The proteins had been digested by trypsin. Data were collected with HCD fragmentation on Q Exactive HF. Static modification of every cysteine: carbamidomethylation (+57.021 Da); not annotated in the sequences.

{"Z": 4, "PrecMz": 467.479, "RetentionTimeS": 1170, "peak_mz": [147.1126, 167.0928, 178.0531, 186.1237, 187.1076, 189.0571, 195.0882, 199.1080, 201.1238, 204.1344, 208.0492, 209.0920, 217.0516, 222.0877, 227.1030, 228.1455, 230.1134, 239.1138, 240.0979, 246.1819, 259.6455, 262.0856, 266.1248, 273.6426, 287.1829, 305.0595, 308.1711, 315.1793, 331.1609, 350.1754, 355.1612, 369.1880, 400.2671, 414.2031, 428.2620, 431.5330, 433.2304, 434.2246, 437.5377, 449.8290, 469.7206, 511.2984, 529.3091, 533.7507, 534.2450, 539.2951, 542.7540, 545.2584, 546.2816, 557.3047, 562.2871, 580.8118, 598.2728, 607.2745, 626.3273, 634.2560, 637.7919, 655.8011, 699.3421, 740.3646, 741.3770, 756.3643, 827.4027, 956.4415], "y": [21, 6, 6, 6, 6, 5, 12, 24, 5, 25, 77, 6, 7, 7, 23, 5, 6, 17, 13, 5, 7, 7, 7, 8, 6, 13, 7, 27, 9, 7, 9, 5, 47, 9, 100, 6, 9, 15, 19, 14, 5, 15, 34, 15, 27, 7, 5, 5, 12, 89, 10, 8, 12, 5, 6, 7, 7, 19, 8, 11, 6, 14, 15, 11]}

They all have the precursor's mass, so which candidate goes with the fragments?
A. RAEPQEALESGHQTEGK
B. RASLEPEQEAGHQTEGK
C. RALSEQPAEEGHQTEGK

The answer is B.

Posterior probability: 99%
Labelled peaks:
147.1126  y1
204.1344  y2
167.0928  y3 2+
434.2246  y4
562.2871  y5
699.3421  y6
350.1754  y6 2+
756.3643  y7
827.4027  y8
414.2031  y8 2+
956.4415  y9
542.7540  y10 2+
607.2745  y11 2+
655.8011  y12 2+
437.5377  y12 3+
228.1455  b2
315.1793  b3
428.2620  b4
557.3047  b5
186.1237  y2-H2O
187.1076  y2-NH3
545.2584  y5-NH3
469.7206  y9-H2O 2+
533.7507  y10-H2O 2+
534.2450  y10-NH3 2+
598.2728  y11-H2O 2+
539.2951  b5-H2O
287.1829  a3
400.2671  a4
529.3091  a5
195.0882  GH internal
199.1080  EP-CO internal
201.1238  SL internal
209.0920  EP-H2O internal
227.1030  EP internal
230.1134  QT internal
266.1248  HQ internal
355.1612  PEQ internal